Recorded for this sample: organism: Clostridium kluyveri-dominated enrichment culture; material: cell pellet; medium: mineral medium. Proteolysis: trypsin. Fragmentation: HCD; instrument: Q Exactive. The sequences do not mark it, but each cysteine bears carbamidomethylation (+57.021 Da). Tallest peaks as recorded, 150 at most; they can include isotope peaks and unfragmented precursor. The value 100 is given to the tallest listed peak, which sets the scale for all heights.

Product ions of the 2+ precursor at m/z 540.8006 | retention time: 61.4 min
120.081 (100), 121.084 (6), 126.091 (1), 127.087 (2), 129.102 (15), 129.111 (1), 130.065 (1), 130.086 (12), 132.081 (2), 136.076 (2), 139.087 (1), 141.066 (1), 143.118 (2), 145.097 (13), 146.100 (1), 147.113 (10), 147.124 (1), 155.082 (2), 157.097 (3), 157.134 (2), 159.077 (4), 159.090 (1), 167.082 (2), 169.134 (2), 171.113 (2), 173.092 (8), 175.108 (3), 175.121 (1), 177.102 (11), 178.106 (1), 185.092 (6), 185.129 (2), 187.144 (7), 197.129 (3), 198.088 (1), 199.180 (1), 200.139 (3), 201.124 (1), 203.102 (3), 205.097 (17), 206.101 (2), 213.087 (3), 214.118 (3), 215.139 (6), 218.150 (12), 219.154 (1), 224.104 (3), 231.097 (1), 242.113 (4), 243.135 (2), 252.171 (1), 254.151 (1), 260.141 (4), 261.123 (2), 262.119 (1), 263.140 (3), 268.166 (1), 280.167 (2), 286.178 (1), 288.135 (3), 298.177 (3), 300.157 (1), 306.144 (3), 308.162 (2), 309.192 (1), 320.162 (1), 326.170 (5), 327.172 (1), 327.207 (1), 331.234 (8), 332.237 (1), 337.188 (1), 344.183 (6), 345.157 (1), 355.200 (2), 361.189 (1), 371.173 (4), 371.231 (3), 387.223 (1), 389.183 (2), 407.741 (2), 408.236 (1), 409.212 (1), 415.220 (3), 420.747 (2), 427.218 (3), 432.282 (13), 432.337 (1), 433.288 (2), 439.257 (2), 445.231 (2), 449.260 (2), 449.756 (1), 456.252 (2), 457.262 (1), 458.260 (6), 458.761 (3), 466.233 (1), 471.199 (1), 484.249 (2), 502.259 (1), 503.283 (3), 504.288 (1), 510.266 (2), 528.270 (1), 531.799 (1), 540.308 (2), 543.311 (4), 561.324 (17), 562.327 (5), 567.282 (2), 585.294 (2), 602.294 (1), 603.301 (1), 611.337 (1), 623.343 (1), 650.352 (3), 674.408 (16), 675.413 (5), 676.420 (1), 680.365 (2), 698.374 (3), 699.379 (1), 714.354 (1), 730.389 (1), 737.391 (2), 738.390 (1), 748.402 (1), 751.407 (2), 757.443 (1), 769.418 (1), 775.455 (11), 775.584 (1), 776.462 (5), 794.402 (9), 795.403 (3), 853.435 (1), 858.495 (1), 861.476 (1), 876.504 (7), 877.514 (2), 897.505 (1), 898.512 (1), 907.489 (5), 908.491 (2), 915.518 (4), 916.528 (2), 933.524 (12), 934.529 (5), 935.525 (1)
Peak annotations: 120.081 imm F; 121.084 imm F isotope; 129.102 y1-H2O; 130.086 y1-NH3; 141.066 internal-GT-H2O; 147.113 y1; 157.134 internal-LA-CO; 159.077 internal-GT; 175.108 internal-TT-CO; 177.102 a2; 178.106 a2 isotope; 185.092 internal-TT-H2O; 185.129 internal-LA; 187.144 internal-TI-CO; 197.129 internal-TI-H2O; 200.139 y2-H2O; 201.124 y2-NH3; 203.102 internal-TT; 205.097 b2; 206.101 b2 isotope; 213.087 internal-ET-H2O; 215.139 internal-TI; 218.150 y2; 219.154 y2 isotope; 231.097 internal-ET; 243.135 internal-IE; 268.166 internal-TLA-H2O; 286.178 internal-TLA; 288.135 b3-H2O; 306.144 b3; 326.170 internal-TIE-H2O; 327.172 internal-TIE-H2O isotope; 331.234 y3; 332.237 y3 isotope; 344.183 internal-TIE; 389.183 b4-H2O; 415.220 internal-ETLA; 432.282 y4; 433.288 y4 isotope; 445.231 internal-TTIE; 458.260 y9-H2O++; 458.761 y9-H2O++ isotope; 531.799 p-H2O++; 543.311 y5-H2O; 561.324 y5; 562.327 y5 isotope; 674.408 y6; 675.413 y6 isotope; 676.420 y6 2nd isotope; 757.443 y7-H2O; 775.455 y7; 776.462 y7 isotope; 858.495 y8-H2O; 876.504 y8; 877.514 y8 isotope; 915.518 y9-H2O; 916.528 y9-H2O isotope; 933.524 y9; 934.529 y9 isotope; 935.525 y9 2nd isotope
Putative peptide: FGTTIETLAK
Est. probability: 0.99
Modified residues: none; Calculated mass: 1079.5863 Da; Error: +0.3 ppm; Intensity explained: 69%; Bond coverage: 9 of 9; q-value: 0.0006; Neutral mass: 1079.587 Da